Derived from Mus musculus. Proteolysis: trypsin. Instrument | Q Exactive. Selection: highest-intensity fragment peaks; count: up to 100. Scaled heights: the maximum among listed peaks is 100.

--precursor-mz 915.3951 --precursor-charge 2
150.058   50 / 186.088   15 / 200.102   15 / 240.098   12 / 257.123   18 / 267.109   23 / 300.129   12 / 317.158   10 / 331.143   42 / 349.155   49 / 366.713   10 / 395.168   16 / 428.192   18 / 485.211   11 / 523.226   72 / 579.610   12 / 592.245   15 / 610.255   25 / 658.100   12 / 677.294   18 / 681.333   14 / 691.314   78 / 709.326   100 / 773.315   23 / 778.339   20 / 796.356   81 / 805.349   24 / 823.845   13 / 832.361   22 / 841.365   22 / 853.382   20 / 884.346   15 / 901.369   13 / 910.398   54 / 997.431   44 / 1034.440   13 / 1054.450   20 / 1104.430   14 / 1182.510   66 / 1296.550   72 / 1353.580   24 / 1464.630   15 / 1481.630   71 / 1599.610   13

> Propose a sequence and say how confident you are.
HEQQSVSGGSGQNGQQAM
Confidence in the match: 99%

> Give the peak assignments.
150.058 = y1 | 186.088 = GQ internal | 200.102 = QA internal | 257.123 = QQ internal | 267.109 = b2 | 300.129 = GQN internal | 331.143 = y3-H2O | 349.155 = y3 | 395.168 = b3 | 523.226 = b4 | 592.245 = b5-H2O | 610.255 = b5 | 677.294 = b14^2 | 681.333 = a6 | 691.314 = b6-H2O | 709.326 = b6 | 778.339 = b7-H2O | 796.356 = b7 | 805.349 = b16^2 | 832.361 = b17-NH3^2 | 853.382 = b8 | 910.398 = b9 | 997.431 = b10 | 1034.440 = y11 | 1054.450 = b11 | 1104.430 = y12-NH3 | 1182.510 = b12 | 1296.550 = b13 | 1353.580 = b14 | 1481.630 = b15